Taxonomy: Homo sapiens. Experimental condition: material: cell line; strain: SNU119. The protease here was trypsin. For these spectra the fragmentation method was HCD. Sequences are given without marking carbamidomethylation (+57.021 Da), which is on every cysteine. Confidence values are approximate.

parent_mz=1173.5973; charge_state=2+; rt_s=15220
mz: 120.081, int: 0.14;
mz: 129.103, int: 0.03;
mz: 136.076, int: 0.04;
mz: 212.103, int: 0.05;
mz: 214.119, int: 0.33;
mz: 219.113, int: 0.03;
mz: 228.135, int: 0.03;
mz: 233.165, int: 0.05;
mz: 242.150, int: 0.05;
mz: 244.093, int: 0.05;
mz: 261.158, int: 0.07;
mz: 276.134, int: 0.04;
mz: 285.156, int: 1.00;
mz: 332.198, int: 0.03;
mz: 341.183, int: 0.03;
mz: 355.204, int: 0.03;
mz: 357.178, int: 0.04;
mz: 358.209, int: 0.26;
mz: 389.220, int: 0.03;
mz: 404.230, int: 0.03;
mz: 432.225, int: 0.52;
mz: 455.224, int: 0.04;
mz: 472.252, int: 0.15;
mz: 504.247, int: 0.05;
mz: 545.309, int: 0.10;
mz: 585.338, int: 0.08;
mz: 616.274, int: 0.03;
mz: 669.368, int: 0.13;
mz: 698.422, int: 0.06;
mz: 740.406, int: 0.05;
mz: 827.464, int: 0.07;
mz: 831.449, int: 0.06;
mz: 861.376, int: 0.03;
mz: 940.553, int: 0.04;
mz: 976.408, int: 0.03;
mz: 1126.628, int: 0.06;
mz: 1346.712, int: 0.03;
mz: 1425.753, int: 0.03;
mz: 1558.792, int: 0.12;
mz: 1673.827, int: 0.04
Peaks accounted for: y2 +NK = 261.158 | y3 +P = 358.209 | y4 +N = 472.252 | y5 +L = 585.338 | y6 +I = 698.422 | y7 +E = 827.464 | y8 +I = 940.553 | y9 +W = 1126.628 | y11 +GY = 1346.712 | y13 +PD = 1558.792 | y14 +D = 1673.827 | b2 +(carb)-GL = 214.119 | b3 +A = 285.156 | b4 +F = 432.225 | b5 +I = 545.309 | y1-H2O = 129.103 | y3-NH3 = 341.183 | y4-NH3 = 455.224 | a4 = 404.230 | NP internal = 212.103 | AF internal = 219.113 | LN internal = 228.135 | IQ internal = 242.150 | QD internal = 244.093 | LAF internal = 332.198 | IQD internal = 357.178 | FIQ internal = 389.220 | FIQD internal = 504.247 | Imm-F = 120.081 | Imm-Y = 136.076
Putative peptide: (carb)-GLAFIQDPDGYWIEILNPNK (confidence 0.99)
Modified residues: carbamylation on the N-terminus | Elemental formula: C109H160N26O32 | Bond coverage: 15 of 19 | Organism: Homo sapiens | Neutral mass: 2345.180 Da | Order not fixed by the main ion series: G1-L2, P8-D9, G10-Y11, N19-K20